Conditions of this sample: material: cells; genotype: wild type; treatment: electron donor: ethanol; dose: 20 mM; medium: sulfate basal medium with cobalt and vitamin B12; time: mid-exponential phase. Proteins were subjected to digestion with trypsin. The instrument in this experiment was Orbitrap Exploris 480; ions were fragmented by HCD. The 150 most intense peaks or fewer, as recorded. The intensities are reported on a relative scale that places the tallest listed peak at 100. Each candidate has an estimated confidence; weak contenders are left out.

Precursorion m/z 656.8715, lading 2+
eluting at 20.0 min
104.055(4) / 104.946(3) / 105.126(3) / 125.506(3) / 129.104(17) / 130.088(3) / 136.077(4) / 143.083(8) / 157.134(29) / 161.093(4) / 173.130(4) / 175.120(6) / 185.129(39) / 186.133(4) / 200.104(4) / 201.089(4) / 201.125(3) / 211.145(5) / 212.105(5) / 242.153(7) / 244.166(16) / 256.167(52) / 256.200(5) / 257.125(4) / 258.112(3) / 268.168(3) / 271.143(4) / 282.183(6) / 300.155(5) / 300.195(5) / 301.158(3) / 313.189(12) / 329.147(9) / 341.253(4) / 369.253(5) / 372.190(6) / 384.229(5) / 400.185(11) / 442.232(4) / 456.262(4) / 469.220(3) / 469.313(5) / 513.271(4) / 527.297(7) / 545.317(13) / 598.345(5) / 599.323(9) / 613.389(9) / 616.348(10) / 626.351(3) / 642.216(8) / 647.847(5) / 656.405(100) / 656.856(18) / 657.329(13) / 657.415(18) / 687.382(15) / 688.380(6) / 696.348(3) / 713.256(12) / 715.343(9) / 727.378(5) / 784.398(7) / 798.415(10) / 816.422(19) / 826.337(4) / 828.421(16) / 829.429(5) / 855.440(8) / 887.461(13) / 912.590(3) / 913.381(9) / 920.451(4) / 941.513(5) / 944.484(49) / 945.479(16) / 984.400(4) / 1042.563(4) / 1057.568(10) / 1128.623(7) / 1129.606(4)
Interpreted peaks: 161.093 y2; 616.348 y7; 687.382 y8; 816.422 y9; 887.461 y10; 944.484 y11; 1057.568 y12; 185.129 b2; 256.167 b3; 369.253 b4; 626.351 b7; 143.083 y2-H2O; 271.143 y3-H2O; 329.147 y4-NH3; 400.185 y5-NH3; 599.323 y7-NH3; 798.415 y9-H2O; 157.134 a2; 200.104 int(QA); 201.089 int(AE); 242.153 int(ALG); 257.125 int(AGQ); 258.112 int(GAE); 313.189 int(ALGA); 186.133 b2 isotope; 688.380 y8 isotope; 945.479 y11 isotope
Peptide call: ALALGAEAAKAGQAA
Match confidence: 99%
Elemental formula: C56H97N17O19
Intensity explained: 45%
Source protein: Indolepyruvate ferredoxin oxidoreductase (C3Y92_12345, A0A4P6I2B5)
Position in protein: 186-200
Precursor neutral mass: 1311.728 Da
Residues the ladder does not order: A1-L2, A9-Q13